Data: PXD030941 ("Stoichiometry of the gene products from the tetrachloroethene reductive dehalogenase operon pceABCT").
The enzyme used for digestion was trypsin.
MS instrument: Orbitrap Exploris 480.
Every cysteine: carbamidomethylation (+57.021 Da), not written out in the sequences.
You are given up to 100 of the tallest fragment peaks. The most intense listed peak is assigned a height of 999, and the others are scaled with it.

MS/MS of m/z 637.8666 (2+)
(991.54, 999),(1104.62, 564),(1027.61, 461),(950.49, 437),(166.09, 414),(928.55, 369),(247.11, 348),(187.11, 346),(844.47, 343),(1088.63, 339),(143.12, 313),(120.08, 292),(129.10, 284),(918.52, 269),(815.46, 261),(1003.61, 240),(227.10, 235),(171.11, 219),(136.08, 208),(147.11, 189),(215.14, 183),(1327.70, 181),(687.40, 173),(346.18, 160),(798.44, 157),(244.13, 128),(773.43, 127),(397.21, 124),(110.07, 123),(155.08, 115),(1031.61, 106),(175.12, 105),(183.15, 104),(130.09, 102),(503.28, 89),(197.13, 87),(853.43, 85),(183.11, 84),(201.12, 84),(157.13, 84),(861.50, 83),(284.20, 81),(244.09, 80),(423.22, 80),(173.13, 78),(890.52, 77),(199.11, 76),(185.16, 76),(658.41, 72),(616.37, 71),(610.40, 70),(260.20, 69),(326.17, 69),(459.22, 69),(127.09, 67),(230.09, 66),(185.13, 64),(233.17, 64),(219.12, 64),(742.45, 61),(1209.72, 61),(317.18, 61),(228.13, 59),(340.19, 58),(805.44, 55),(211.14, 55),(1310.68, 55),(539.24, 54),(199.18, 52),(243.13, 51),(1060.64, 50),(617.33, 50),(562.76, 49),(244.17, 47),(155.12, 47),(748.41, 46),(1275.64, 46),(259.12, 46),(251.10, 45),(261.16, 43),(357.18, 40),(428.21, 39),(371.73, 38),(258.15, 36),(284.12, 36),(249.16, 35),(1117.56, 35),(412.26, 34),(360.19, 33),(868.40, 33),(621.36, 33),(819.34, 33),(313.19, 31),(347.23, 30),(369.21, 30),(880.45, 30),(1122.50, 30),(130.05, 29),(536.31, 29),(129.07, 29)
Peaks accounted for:
y9: 991.54
y10: 1104.62
y2: 187.11
y8: 844.47
b10: 1088.63
a2: 143.12
immonium F: 120.08
b8: 918.52
a9: 1003.61
b2: 171.11
immonium Y: 136.08
y3: 244.13
y7: 773.43
b9: 1031.61
b3: 284.20
a8: 890.52
b6: 658.41
y6: 617.33
b10-NH3^2: 536.31
Top hit: AVIFARPYLGPA [99%]
Elemental formula: C62H95N15O14
Matched intensity: 38%
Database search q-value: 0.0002
Order not shown by the fragments: A1-V2, P7-Y8, P11-A12